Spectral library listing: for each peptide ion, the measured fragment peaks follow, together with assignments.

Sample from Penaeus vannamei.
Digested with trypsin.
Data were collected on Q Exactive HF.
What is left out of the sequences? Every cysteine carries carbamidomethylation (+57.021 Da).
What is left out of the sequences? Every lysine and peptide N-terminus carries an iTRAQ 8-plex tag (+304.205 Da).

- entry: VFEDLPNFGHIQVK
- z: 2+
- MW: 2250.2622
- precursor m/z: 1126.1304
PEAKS
(451.315,100) = y(1); (404.279,95) = b(1); (795.417,92) = b(4); (201.182,90); (219.192,67); (253.079,60);
(145.099,59); (305.209,47); (110.072,44) = immonium H; (908.504,43) = b(5); (136.076,41); (143.099,38);
(314.170,38); (548.370,33); (203.184,31); (296.159,30); (1343.784,29) = y(9); (258.088,25);
(163.111,24); (502.263,23); (268.165,23); (872.553,23); (175.120,23); (141.093,22);
(147.110,20); (551.348,20) = b(2); (550.383,20) = y(2); (205.190,19); (243.134,18); (221.194,18);
(680.391,18) = b(3); (227.102,18); (286.175,17); (201.087,17); (678.447,17) = y(3); (1184.612,17);
(791.544,15) = y(4); (223.200,15); (157.097,15); (139.087,14); (794.402,14); (376.284,14) = a(1);
(504.193,14); (145.110,14); (730.876,13) = b(10) 2+; (149.116,13); (1948.054,13); (1183.631,13);
(138.055,12); (199.108,12); (161.111,12); (564.400,12); (356.146,12); (376.244,12);
(522.201,12); (420.235,12); (323.217,11); (143.110,11); (215.139,11); (255.086,11);
(851.452,11) = b(12) 2+; (443.176,11); (661.425,11) = y(3)-NH3; (1456.875,11) = y(10)
Match probability: 99%

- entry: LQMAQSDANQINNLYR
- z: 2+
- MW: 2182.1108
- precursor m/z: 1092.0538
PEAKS
(253.079,100); (418.290,39) = b(1); (158.081,36); (141.093,28); (546.350,27) = b(2); (175.119,26) = y(1);
(324.116,24); (203.183,23); (147.109,20); (305.206,20); (255.085,19); (201.182,19);
(221.193,16); (205.190,16); (1105.571,15) = y(9); (223.201,14); (110.071,13); (565.306,12) = y(4);
(1879.891,12); (139.086,12); (451.315,12); (219.192,11); (493.334,11); (159.104,11);
(149.116,10); (323.216,10); (677.394,9) = b(3); (136.076,8) = immonium Y; (1878.911,8); (1507.715,8) = y(13) iso1;
(1084.039,8); (1766.797,8); (645.371,7); (143.100,7); (145.100,7); (157.097,7);
(1307.629,7) = y(11); (1506.720,7) = y(13); (1765.825,7) = y(15); (877.487,6); (1078.538,6) = b(7); (547.344,6);
(390.294,6) = a(1); (1638.775,6) = y(14) iso1; (518.354,6) = a(2); (304.223,5); (748.423,5) = b(4); (158.093,5) = y(1)-NH3;
(1748.803,5) = y(15)-NH3; (1436.692,5); (301.422,5); (163.111,5); (1309.630,4); (140.031,4);
(491.334,4); (1637.759,4) = y(14); (1084.518,4); (1485.808,4); (489.327,4); (1075.529,4);
(185.092,4); (1220.613,4) = y(10); (420.231,4); (1221.596,4)
Match probability: 99%

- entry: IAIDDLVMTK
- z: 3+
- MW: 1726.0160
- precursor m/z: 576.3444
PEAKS
(451.313,100) = y(1); (832.467,91) = b(5); (197.164,60); (552.359,56) = y(2); (225.159,49); (219.192,46);
(508.336,45); (418.290,45) = b(1); (201.182,44); (683.399,43) = y(3); (945.549,43) = b(6); (489.327,38) = b(2);
(355.069,32); (221.194,32); (305.207,32) = intact tag; (203.183,29); (262.150,27); (412.226,24);
(566.343,24); (147.110,22); (141.093,21); (104.053,20) = immonium M; (145.099,19); (186.087,18);
(223.200,18); (297.199,18); (205.190,17); (703.390,16); (110.071,16); (136.075,15);
(721.401,14); (239.094,14); (143.101,14); (296.196,14); (434.251,13); (602.420,13) = b(3);
(153.108,13); (227.048,12); (149.116,12); (621.426,12); (159.091,12); (139.086,11);
(411.225,11); (160.089,11); (175.119,11); (267.147,11); (299.061,11); (1110.601,10);
(1044.615,10) = b(7); (163.111,10); (158.081,10); (199.053,10); (404.275,9); (285.008,9);
(533.327,9); (229.117,9); (277.118,9); (157.096,9); (253.078,9); (212.103,9);
(272.069,9); (717.439,8) = b(4); (782.465,8) = y(4); (680.384,8)
Match probability: 99%